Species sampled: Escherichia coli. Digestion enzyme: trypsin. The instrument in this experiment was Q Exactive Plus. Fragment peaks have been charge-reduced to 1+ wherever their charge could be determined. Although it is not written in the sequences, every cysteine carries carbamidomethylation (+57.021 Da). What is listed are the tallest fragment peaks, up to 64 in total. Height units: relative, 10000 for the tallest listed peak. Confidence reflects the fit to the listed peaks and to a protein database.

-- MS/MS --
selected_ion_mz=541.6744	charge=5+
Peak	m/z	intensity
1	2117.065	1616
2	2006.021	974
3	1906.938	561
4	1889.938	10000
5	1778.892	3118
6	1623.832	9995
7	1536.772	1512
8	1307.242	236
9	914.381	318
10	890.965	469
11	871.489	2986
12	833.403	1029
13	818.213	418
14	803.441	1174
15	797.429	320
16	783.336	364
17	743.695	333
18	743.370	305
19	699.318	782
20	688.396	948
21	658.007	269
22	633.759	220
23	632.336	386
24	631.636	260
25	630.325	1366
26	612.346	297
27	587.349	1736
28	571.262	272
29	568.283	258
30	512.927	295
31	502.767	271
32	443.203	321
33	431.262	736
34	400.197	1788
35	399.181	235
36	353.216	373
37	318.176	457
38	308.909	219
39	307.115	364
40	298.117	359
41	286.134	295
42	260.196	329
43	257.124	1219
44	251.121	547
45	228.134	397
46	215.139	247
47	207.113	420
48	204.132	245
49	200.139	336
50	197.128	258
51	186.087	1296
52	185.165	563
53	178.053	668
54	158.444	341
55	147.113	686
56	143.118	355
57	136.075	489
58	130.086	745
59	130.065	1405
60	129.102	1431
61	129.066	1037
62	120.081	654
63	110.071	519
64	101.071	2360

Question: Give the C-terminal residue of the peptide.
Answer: Lysine, K.

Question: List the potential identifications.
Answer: AGQWQQVQLESWKHHNQDMIIK, firm

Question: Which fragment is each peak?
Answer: 147.113: y1, 260.196: y2, 568.283: y9++, 632.336: y10++, 1536.772: y12, 512.927: y12+++, 833.403: y13++, 1778.892: y14, 1906.938: y15, 2006.021: y16, 129.066: b2, 257.124: b3, 443.203: b4, 571.262: b5, 699.318: b6, 129.102: y1-H2O, 130.086: y1-NH3, 1889.938: y15-NH3, 2117.065: y17-NH3, 101.071: a2, 186.087: int(GQ), 200.139: int(QV-CO), 228.134: int(QV), 110.071: imm H

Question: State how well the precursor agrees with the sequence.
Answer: The calculated m/z comes out at 541.6741, for an error of +0.6 ppm.

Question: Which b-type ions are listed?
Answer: b2, b3, b4, b5 and b6.

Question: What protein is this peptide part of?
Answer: Ribosome maturation factor RimM (rimM, P0A7X8), residues 52 to 73.

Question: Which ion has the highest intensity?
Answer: m/z 1889.938 is y15-NH3: the last 15 residues (QLESWKHHNQDMIIK), charge 1+ after loss of ammonia.